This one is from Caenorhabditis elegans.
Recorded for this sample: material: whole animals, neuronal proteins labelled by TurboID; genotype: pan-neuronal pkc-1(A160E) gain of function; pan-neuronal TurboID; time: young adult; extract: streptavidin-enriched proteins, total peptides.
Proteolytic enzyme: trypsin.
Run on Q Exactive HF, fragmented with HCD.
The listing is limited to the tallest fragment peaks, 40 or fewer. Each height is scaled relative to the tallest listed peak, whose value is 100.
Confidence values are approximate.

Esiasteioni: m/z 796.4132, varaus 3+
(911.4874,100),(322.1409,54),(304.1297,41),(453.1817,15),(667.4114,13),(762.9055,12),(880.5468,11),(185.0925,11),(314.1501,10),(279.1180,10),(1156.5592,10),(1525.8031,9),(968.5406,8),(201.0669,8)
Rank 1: SSFMLPSIGSEELEGRPPINVK (prob. 0.90)
Elemental formula: C105H171N27O34S
Theoretical neutral mass: 2386.2202 Da
Error: -1.0 ppm
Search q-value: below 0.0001
Protein match: MHD domain-containing protein (apm-1, O01755)
Location: 361-382
Neutral mass: 2386.218 Da
Order not shown by the fragments: S1-F3, P6-I8, G9-E14, G15-R16, P17-K22
Matched peaks:
(911.4874,100) y(17)^2+,(322.1409,54) b(3),(304.1297,41) b(3)-H2O,(453.1817,15) b(4),(667.4114,13) y(6),(762.9055,12) y(14)^2+,(880.5468,11) y(8),(185.0925,11) PS internal,(314.1501,10) unknown,(279.1180,10) FM internal,(1156.5592,10) unknown,(1525.8031,9) unknown,(968.5406,8) unknown,(201.0669,8) unknown